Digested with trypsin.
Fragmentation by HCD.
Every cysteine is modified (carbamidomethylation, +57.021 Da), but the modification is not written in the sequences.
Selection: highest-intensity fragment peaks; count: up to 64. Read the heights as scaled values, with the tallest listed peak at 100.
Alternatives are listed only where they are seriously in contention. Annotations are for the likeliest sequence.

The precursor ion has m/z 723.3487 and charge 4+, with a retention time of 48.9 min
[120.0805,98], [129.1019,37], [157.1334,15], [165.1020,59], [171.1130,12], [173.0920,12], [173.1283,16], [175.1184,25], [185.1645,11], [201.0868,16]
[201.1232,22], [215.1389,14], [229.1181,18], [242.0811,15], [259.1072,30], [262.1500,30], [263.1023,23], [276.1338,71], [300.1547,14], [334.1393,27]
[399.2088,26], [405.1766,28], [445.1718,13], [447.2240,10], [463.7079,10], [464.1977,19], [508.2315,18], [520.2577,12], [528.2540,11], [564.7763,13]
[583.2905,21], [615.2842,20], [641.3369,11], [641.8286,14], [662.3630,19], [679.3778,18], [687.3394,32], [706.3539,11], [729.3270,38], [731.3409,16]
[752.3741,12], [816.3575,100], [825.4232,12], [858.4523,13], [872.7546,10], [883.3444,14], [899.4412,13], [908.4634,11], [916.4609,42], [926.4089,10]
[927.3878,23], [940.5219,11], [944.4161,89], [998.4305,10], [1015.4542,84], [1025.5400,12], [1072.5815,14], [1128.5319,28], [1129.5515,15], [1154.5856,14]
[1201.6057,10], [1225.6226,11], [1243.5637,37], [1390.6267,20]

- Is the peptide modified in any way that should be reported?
  None.

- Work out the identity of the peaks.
  imm. F at 120.0805, int. EA-CO at 173.0920, int. TV-CO at 173.1283, y1 at 175.1184, int. EA at 201.0868, int. TV at 201.1232, int. VE at 229.1181, b2-NH3 at 259.1072, y2 at 262.1500, int. FD at 263.1023, b2 at 276.1338, int. VEA at 300.1547, int. AFD at 334.1393, y3 at 399.2088, b3 at 405.1766, int. VEAF at 447.2240, y8-H2O²⁺ at 463.7079, y8-NH3²⁺ at 464.1977, y9²⁺ at 508.2315, y4 at 528.2540, y10²⁺ at 564.7763, y5 at 615.2842, b11-H2O²⁺ at 641.8286, b12-H2O²⁺ at 706.3539, y6 at 729.3270, y13²⁺ at 731.3409, y7 at 816.3575, b7-NH3 at 899.4412, b7 at 916.4609, y8-H2O at 926.4089, y8-NH3 at 927.3878, y8 at 944.4161, y9-NH3 at 998.4305, y9 at 1015.4542, y10 at 1128.5319, b20-H2O²⁺ at 1129.5515, y11 at 1243.5637, y12 at 1390.6267

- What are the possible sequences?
  FQELQRNPSTVEAFDLAQSNSEHSR, probability 99%